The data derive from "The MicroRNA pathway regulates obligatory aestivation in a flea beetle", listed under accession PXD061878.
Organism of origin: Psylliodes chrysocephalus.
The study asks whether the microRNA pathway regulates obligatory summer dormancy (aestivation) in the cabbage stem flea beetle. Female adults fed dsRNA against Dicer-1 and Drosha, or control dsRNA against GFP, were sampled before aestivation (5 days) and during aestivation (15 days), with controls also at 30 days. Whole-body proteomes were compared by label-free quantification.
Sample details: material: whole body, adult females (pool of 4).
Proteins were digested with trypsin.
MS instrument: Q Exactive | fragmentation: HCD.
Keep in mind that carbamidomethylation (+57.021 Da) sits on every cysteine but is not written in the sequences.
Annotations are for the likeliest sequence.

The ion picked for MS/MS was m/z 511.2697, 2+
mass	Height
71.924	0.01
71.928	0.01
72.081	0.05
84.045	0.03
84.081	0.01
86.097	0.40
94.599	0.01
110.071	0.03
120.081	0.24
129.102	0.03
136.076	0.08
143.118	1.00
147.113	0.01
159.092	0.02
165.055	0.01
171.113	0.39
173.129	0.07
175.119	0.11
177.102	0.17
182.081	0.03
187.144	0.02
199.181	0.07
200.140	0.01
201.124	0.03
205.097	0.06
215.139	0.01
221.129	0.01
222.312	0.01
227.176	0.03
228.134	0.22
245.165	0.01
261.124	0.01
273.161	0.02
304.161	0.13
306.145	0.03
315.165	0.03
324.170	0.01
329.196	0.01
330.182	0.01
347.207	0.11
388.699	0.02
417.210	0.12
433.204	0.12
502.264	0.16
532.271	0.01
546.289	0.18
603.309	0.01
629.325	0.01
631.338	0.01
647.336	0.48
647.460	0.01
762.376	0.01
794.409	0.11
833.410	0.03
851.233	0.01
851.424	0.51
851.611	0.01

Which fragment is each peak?
175.119 -> y(1) | 304.161 -> y(2) | 433.204 -> y(3) | 546.289 -> y(4) | 647.336 -> y(5) | 324.170 -> y(5)^2+ | 794.409 -> y(6) | 851.424 -> y(7) | 171.113 -> b(2) | 228.134 -> b(3) | 629.325 -> y(5)-H2O | 315.165 -> y(5)-H2O^2+ | 388.699 -> y(6)-H2O^2+ | 833.410 -> y(7)-H2O | 417.210 -> y(7)-H2O^2+ | 143.118 -> a(2) | 200.140 -> a(3) | 502.264 -> prec-H2O^2+ | 177.102 -> int(GF-CO) | 187.144 -> int(TL-CO) | 205.097 -> int(GF) | 215.139 -> int(TL) | 306.145 -> int(GFT) | 84.045 -> imm(E-H2O) | 86.097 -> imm(L/I) | 120.081 -> imm(F)

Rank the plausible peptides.
1) GLGFTLEER (99%)

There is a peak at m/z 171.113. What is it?
m/z 171.113: b(2), the first 2 residues (GL), charge 1+.

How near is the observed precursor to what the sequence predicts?
From the calculated m/z, 511.2693, an error of +0.8 ppm follows.